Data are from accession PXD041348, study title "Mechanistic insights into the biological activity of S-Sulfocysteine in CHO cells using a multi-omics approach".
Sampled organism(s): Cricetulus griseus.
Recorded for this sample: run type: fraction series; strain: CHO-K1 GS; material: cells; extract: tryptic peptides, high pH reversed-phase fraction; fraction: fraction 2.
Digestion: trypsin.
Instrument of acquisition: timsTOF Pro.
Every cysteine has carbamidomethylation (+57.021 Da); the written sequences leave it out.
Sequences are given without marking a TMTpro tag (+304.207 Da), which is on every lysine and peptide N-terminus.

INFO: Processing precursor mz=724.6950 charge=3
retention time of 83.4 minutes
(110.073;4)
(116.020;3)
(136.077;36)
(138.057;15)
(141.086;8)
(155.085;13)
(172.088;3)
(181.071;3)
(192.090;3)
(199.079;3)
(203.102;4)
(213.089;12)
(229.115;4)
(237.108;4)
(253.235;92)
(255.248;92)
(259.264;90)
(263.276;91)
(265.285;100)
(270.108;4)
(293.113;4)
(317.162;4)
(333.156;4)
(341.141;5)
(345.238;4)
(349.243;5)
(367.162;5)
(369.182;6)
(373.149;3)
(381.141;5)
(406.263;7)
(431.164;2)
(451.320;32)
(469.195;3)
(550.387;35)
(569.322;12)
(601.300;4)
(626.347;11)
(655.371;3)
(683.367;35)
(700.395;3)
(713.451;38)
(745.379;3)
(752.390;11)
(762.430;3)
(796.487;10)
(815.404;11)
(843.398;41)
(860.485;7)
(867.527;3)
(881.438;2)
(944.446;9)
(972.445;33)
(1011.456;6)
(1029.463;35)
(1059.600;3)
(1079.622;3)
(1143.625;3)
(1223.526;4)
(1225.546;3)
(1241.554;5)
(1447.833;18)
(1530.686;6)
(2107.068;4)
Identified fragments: y1 451.320 | y2 550.387 | y3 713.451 | y4 860.485 | b1 406.263 | b2 569.322 | b3 626.347 | b4 683.367 | b5 843.398 | b6 972.445 | b7 1029.463 | b9 1241.554 | y4-CH4SO 796.487 | y5-CH4SO 867.527 | b7-H2O 1011.456 | b9-H2O 1223.526 | a4 655.371 | a5 815.404 | a6 944.446 | int(GPD) 270.108 | immonium Y 136.077
Candidate sequences:
  TYGGCEGPDAM[Oxidation]YVK: 0.99
Chemical formula: C82[13C]14H148N18[15N]4O30S2 | Calculated monoisotopic mass: 2171.0524 Da | Cleavages seen: 12 of 13 | Stretches of unproven order: P8-D9